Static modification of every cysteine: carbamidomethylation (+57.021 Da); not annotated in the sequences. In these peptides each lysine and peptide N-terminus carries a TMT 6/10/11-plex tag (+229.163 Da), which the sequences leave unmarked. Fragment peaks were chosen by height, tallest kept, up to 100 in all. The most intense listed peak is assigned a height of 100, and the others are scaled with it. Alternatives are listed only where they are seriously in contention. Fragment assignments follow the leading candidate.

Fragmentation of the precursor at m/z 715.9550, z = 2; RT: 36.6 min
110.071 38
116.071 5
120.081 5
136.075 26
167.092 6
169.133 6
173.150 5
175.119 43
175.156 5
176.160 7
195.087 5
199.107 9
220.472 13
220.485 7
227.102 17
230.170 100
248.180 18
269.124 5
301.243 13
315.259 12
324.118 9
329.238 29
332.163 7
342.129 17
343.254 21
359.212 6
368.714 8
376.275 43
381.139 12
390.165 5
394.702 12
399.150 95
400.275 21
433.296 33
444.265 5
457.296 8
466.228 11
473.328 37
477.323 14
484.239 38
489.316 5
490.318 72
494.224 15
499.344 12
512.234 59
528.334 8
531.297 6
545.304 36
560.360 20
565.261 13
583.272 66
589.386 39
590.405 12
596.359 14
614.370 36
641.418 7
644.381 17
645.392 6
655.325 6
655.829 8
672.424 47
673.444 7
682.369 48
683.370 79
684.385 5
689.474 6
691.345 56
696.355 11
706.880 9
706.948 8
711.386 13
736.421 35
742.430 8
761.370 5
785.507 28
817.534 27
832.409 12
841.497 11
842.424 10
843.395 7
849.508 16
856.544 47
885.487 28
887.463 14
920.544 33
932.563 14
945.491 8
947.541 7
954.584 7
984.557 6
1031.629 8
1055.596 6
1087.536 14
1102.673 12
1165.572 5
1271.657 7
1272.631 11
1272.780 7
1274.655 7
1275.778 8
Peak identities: 376.275 is y1+ | 477.323 is y2+ | 590.405 is y3+ | 689.474 is y4+ | 817.534 is y6+ | 932.563 is y7+ | 1031.629 is y8+ | 1102.673 is y9+ | 329.238 is b1+ | 400.275 is b2+ | 499.344 is b3+ | 614.370 is b4+ | 742.430 is b6+ | 841.497 is b7+ | 954.584 is b8+ | 596.359 is b4-H2O+ | 301.243 is a1+ | 706.948 is parent-H2O++ | 230.170 is cleaved tag
Peptide: VAVDGAVLTK (99%)
Theoretical neutral mass: 1429.8910 Da | Explained intensity: 20% | Bonds covered: 8 of 9 | Protein: Dephospho-CoA kinase (coaE, A0ABX6NB21) | Position in protein: 60-69

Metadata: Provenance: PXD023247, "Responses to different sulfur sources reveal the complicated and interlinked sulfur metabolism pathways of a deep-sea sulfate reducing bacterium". Sample source (organism): Oceanidesulfovibrio marinus. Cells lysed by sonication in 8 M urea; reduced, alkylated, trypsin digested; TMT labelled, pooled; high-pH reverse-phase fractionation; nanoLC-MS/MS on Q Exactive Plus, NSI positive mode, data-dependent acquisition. Sample details: run type: fraction series; strain: CS1; material: cells. The peptides result from digestion with trypsin. Fragment spectra were generated by HCD and measured on Q Exactive Plus.